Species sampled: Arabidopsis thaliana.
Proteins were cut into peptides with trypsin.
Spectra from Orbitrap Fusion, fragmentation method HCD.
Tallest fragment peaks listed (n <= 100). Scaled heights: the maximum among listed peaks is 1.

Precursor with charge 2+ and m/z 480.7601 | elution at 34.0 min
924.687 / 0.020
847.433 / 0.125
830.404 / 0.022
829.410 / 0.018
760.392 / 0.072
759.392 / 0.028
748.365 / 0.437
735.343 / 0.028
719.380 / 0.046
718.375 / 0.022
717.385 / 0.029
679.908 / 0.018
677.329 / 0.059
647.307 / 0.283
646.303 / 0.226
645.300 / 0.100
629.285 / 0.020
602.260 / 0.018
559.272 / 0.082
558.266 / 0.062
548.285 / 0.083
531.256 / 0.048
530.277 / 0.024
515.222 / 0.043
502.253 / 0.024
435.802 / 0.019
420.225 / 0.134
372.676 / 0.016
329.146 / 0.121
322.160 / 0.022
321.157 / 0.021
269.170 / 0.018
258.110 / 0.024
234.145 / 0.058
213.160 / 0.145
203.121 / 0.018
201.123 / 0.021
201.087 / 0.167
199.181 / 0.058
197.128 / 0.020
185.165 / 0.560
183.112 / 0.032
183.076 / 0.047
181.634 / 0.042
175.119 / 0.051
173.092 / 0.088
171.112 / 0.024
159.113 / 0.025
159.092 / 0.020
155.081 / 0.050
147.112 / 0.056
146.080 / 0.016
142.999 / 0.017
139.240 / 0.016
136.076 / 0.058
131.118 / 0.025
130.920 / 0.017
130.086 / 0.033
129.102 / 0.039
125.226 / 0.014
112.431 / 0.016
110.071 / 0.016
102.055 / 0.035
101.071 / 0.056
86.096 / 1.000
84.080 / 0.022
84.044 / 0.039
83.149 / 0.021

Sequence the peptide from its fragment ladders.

The precursor m/z of 480.7601 at charge 2+ translates to a neutral mass of 959.506 Da.

The y ladder begins at 19.018 (water plus a proton) and is read from the C-terminus:
y1 147.112: +128.094 = K
y2 234.145: +87.033 = S
y3 420.225: +186.080 = W
y4 548.285: +128.060 = Q
y5 677.329: +129.044 = E
y6 748.365: +71.036 = A
y7 847.433: +99.068 = V
Taking the last y ion from MH+ leaves 113.08 = L/I

IVAEQWSK, calculated mass 959.508 Da, is the peptide that was matched. The steps do not tell L from I, so the letters chosen there are not shown by the ladders.

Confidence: secure, 99%
Peak labels:
86.096	immonium L/I
185.165	a2
748.365	y6
201.087	int AE
213.160	b2
420.225	y3
847.433	y7
329.146	int AEQ
173.092	int AE-CO
548.285	y4
677.329	y5
234.145	y2
101.071	immonium Q
147.112	y1
531.256	y4-NH3
183.076	int AE-H2O
515.222	int AEQW
129.102	y1-H2O
84.044	immonium E-H2O
102.055	immonium E
130.086	y1-NH3
530.277	y4-H2O
258.110	int EQ
171.112	int VA
830.404	y7-NH3
84.080	immonium K-NH3
159.092	immonium W